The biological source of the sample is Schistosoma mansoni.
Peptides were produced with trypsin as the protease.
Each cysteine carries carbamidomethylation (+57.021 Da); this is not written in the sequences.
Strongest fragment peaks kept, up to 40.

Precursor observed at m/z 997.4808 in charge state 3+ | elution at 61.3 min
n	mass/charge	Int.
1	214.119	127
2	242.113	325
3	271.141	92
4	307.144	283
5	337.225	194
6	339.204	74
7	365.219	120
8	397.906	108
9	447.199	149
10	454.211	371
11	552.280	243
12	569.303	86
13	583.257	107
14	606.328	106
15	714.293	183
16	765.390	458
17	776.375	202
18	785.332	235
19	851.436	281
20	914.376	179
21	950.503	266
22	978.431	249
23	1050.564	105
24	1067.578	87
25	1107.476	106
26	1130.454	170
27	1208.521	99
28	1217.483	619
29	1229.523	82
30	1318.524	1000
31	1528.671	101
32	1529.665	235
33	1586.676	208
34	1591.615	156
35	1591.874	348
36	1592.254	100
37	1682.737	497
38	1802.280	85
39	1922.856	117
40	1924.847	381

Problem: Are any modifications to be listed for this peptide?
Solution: No, there is none to report.

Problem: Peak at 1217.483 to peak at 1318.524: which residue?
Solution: The gap comes to 101.041. The residue that fits is threonine (T), residue mass 101.048.

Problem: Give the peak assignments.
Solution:
* 307.144 = y2
* 454.211 = y3
* 583.257 = y4
* 714.293 = y5
* 785.332 = y6
* 914.376 = y7
* 1130.454 = y9
* 1217.483 = y10
* 1318.524 = y11
* 1528.671 = y13
* 1682.737 = y15
* 271.141 = b3
* 569.303 = b6
* 1067.578 = b11
* 552.280 = b6-NH3
* 765.390 = b8-NH3
* 851.436 = b9-H2O
* 950.503 = b10-H2O
* 1050.564 = b11-NH3
* 214.119 = int NV
* 242.113 = int PGS
* 365.219 = int PGPI

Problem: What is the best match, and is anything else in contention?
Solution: QAAINANVSVVPGSPGPITSSEEAMEFCK, 0.99

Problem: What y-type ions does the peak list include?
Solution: y2, y3, y4, y5, y6, y7, y9, y10, y11, y13 and y15.

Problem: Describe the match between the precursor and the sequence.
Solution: The expected m/z is 997.4793, making the error +1.5 ppm.

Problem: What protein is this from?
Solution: Pyruvate carboxylase (A0A3Q0KND4), residues 164 to 192; the same sequence is also encoded elsewhere (other genes: 1).